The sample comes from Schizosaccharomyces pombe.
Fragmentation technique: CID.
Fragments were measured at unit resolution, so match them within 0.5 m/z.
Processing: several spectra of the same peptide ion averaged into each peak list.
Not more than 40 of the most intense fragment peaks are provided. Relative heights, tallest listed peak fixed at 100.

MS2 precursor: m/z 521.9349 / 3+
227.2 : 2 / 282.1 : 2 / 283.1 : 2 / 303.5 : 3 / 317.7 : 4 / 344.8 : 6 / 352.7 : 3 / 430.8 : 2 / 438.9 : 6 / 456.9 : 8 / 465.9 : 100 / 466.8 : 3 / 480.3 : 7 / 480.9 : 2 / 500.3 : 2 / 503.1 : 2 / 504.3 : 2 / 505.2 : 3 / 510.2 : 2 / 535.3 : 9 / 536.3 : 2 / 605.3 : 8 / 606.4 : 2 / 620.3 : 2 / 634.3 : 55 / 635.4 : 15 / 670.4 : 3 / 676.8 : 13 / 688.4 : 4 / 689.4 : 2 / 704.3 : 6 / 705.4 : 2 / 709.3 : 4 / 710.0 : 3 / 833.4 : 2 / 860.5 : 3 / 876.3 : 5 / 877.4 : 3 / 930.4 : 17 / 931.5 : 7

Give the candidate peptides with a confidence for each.
KDQYVPEVSELEK
Conf.: near certain

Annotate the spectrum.
317.7 -> b5(2+), 352.7 -> y6(2+), 465.9 -> y8(2+), 480.3 -> b8(2+), 500.3 -> y4-H2O, 535.3 -> b4, 536.3 -> b4 M+1, 605.3 -> y5, 606.4 -> y5 M+1, 634.3 -> b5, 635.4 -> b5 M+1, 704.3 -> y6, 705.4 -> y6 M+1, 833.4 -> y7, 860.5 -> b7, 930.4 -> y8, 931.5 -> y8 M+1

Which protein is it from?
Small ribosomal subunit protein eS17B (rps1702, Q9P7J6), residues 81 to 93.